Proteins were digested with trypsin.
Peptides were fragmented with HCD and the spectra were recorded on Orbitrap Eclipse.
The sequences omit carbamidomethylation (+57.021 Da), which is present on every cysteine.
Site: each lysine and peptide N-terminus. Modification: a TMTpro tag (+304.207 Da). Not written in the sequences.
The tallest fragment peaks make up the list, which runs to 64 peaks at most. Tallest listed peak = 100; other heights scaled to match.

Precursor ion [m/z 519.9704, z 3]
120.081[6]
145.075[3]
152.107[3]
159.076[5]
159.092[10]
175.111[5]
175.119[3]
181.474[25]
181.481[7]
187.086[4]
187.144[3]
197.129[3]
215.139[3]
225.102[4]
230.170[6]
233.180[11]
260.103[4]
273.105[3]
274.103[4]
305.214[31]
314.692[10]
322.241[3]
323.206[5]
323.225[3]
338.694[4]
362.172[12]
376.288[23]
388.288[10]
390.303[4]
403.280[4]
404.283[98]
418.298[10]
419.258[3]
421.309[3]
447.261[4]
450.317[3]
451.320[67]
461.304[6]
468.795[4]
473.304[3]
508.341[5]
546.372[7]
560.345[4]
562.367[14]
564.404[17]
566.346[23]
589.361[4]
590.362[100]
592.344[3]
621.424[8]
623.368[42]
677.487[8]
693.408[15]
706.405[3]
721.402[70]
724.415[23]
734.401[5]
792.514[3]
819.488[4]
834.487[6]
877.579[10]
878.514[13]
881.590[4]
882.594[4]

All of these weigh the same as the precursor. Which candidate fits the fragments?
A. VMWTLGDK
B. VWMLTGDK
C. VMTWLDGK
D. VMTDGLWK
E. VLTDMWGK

B.

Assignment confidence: 99%
Fragment ions: b2 at 590.36 | b1 at 404.28 | b3 at 721.40 | y1 at 451.32 | y3 at 623.37 | whole tag at 305.21 | y4 at 724.42 | y2 at 566.35 | a1 at 376.29 | a3 at 693.41 | a2 at 562.37 | W immonium at 159.09 | b4 at 834.49 | int(TG) at 159.08 | y5-H2O at 819.49 | int(TGD) at 274.10 | y5++ at 419.26 | int(LT) at 215.14 | int(LT-H2O) at 197.13 | y4-H2O at 706.41 | int(LT-CO) at 187.14